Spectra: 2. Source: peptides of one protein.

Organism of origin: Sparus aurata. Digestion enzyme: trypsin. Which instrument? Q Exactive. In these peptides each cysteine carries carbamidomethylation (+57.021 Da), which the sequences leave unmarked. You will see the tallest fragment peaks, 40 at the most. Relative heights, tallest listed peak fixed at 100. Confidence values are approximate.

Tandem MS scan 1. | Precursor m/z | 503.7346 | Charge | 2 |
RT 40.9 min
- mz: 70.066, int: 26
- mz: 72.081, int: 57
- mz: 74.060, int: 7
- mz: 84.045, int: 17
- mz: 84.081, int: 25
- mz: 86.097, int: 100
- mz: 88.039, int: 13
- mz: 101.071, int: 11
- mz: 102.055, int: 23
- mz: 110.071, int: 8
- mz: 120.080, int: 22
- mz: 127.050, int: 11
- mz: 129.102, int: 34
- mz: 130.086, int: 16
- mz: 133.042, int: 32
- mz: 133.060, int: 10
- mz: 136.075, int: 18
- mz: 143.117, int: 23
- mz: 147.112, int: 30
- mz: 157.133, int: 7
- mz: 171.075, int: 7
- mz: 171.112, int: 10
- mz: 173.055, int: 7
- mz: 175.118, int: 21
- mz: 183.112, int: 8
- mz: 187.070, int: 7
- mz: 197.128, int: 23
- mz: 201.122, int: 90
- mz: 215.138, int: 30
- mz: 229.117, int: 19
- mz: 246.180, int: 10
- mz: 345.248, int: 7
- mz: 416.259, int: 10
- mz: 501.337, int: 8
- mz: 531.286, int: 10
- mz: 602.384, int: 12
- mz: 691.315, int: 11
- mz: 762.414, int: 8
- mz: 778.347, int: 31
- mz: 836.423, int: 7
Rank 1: DLSCDLQR [99%]
Explained peaks:
  84.05 immonium Q-NH3
  86.10 immonium L/I
  88.04 a1
  101.07 immonium Q
  133.04 immonium C(cam)
  175.12 y1
  201.12 a2
  229.12 b2
  416.26 y3
  531.29 y4
  691.32 y5
  778.35 y6
Likely interfering peptide: ELCTGVVVK, 2+, precursor 502.78. Ions: y1 147.11, y2 246.18, y3 345.25, y5 501.34, y6 602.38, y7 762.41

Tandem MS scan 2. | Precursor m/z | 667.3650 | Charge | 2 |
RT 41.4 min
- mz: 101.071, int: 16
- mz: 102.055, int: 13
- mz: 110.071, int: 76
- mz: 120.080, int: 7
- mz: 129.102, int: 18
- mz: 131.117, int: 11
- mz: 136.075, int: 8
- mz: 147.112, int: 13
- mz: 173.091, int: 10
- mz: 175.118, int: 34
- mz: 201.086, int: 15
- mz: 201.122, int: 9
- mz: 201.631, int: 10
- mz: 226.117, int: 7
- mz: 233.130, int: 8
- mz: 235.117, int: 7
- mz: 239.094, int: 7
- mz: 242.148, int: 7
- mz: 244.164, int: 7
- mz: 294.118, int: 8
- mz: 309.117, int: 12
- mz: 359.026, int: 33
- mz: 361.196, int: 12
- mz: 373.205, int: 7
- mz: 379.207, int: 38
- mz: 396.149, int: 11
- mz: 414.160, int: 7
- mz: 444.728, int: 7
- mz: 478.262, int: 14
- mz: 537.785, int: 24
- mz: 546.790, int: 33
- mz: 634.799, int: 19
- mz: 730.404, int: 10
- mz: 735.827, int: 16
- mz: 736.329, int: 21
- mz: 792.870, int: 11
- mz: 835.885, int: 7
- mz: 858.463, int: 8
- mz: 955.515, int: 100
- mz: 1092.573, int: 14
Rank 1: LQHPQALEIER [99%]
Explained peaks:
  101.07 immonium Q
  102.06 immonium E
  110.07 immonium H
  175.12 y1
  226.12 int PQ
  235.12 int HP
  242.15 b2
  361.20 b3-H2O
  379.21 b3
  478.26 y8 2+
  537.79 y9-H2O 2+
  546.79 y9 2+
  730.40 y6
  858.46 y7
  955.52 y8
  1092.57 y9

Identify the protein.
Envoplakin-like (LOC115575925, A0A671U1Y1).